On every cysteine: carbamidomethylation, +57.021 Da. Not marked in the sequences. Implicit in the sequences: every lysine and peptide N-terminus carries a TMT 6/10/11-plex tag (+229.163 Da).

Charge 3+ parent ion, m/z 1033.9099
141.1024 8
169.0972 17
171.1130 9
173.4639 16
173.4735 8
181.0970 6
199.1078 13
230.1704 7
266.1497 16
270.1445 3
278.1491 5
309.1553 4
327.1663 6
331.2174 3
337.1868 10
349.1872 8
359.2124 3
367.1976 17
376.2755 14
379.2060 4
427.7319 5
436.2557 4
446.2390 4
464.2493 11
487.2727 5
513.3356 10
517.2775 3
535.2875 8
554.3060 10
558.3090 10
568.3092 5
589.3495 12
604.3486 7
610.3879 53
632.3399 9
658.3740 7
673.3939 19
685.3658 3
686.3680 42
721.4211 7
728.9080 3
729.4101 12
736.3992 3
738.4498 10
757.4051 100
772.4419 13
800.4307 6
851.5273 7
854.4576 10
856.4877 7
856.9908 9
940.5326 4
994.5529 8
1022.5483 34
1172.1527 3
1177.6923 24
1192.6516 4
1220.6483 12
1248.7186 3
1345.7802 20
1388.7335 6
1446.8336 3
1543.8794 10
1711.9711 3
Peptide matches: {"EQAQAPPAPTPAPAPTPAPTQIQPHK": "99%"}
Modified residues: only the fixed ones
Precursor error: +5.2 ppm
Cleavages seen: 19 of 25
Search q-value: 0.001
Source protein: Uncharacterized protein (CTHT_0039320, G0S3Y5)
Observed mass: 3098.708 Da
Fragment ions: {"int. AP-CO": 141.1024, "int. AP": 169.0972, "int. PT-CO": 171.1130, "int. PT-H2O": 181.0970, "int. PT": 199.1078, "intact tag": 230.1704, "int. APP": 266.1497, "int. APT": 270.1445, "int. PTQ-H2O": 309.1553, "int. PTQ": 327.1663, "a1": 331.2174, "int. APPA": 337.1868, "b1": 359.2124, "int. PAPT": 367.1976, "y1": 376.2755, "int. PPAPT": 464.2493, "b2": 487.2727, "y2": 513.3356, "int. PAPTPA": 535.2875, "b3": 558.3090, "int. PTQIQ": 568.3092, "y8^2+": 589.3495, "y3": 610.3879, "a4": 658.3740, "y10^2+": 673.3939, "b4": 686.3680, "y4-NH3": 721.4211, "a5": 729.4101, "y4": 738.4498, "b5": 757.4051, "y12^2+": 772.4419, "y5": 851.5273, "b6": 854.4576, "y14^2+": 856.4877, "y14^2+ isotope": 856.9908, "y16^2+": 940.5326, "a8": 994.5529, "b8": 1022.5483, "y21^2+": 1172.1527, "y8": 1177.6923, "a10": 1192.6516, "b10": 1220.6483, "y9": 1248.7186, "y10": 1345.7802, "b12": 1388.7335, "y11": 1446.8336, "y12": 1543.8794, "y14": 1711.9711}

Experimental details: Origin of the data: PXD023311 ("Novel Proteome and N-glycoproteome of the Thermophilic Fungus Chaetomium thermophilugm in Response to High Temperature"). Taxonomy: Thermochaetoides thermophila. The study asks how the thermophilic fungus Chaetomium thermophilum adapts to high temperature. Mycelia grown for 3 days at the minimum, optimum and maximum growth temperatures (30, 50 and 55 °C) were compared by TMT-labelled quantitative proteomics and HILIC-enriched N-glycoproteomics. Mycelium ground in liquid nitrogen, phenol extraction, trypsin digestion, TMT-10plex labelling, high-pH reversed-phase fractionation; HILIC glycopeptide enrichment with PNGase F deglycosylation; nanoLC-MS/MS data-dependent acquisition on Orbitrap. The sample: strain: CGMCC 3.17990; material: mycelium; medium: CCM medium; time: 3 days growth; temperature: 30, 50 and 55 °C mixed in one TMT set; fraction: 3. For digestion, trypsin was used. How were the spectra acquired? On Q Exactive Plus, using HCD.